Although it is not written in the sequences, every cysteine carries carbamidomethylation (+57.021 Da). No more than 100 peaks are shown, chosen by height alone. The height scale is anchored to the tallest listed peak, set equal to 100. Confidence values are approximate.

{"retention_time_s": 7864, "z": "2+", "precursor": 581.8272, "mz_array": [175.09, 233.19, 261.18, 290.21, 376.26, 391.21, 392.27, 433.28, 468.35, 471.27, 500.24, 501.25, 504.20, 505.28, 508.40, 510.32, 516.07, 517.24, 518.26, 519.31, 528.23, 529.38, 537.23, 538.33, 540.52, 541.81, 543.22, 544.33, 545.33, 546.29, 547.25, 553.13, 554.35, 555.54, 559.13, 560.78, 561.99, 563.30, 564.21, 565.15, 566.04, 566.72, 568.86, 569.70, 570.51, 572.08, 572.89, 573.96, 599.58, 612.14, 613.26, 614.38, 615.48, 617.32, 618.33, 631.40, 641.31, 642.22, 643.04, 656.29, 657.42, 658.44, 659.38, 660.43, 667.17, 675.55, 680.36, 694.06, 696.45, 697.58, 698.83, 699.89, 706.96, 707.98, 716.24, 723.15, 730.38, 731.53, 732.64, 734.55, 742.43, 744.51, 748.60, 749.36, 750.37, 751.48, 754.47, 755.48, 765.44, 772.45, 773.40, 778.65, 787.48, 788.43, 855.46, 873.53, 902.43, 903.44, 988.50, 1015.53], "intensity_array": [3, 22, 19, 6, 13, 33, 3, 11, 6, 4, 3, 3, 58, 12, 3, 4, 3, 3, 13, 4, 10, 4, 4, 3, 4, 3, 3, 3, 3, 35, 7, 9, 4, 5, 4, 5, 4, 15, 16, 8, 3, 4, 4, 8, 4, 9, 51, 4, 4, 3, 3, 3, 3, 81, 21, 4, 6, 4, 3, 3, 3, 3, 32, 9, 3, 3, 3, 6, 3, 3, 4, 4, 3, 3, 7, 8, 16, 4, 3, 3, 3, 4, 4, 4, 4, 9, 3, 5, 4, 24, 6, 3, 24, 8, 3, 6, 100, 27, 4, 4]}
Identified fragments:
| m/z | ion |
|---|---|
| 175.09 | y1 +R |
| 290.21 | y2 +D |
| 391.21 | y3 +T |
| 504.20 | y4 +L |
| 617.32 | y5 +L |
| 730.38 | y6 +L |
| 787.48 | y7 +G |
| 902.43 | y8 +D |
| 1015.53 | y9 +L |
| 261.18 | b2 +FL |
| 376.26 | b3 +D |
| 433.28 | b4 +G |
| 546.29 | b5 +L |
| 659.38 | b6 +L |
| 772.45 | b7 +L |
| 873.53 | b8 +T |
| 988.50 | b9 +D |
| 528.23 | b5-H2O |
| 754.47 | b7-H2O |
| 855.46 | b8-H2O |
| 233.19 | a2 |
| 518.26 | a5 |
| 572.89 | precursor-H2O++ |
| 392.27 | y3 iso1 |
| 505.28 | y4 iso1 |
| 529.38 | b5-H2O iso1 |
| 547.25 | b5 iso1 |
| 618.33 | y5 iso1 |
| 660.43 | b6 iso1 |
| 731.53 | y6 iso1 |
| 773.40 | b7 iso1 |
| 788.43 | y7 iso1 |
| 903.44 | y8 iso1 |
ID: FLDGLLLTDR - secure
Formula: C53H87N13O16 | Explained intensity: 69% | Cleavages seen: 9 of 9 | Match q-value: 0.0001 | Observed mass: 1161.640 Da | Residues the ladder does not order: none

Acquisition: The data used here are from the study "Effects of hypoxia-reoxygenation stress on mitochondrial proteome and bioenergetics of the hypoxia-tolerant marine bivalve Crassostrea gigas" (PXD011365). Organism: Magallana gigas. Experimental condition: material: gill mitochondria; extract: phosphoprotein-enriched mitochondrial proteins. Proteins were digested with trypsin. Precursors were fragmented using CID. MS2 resolution: low (0.5 m/z tolerance).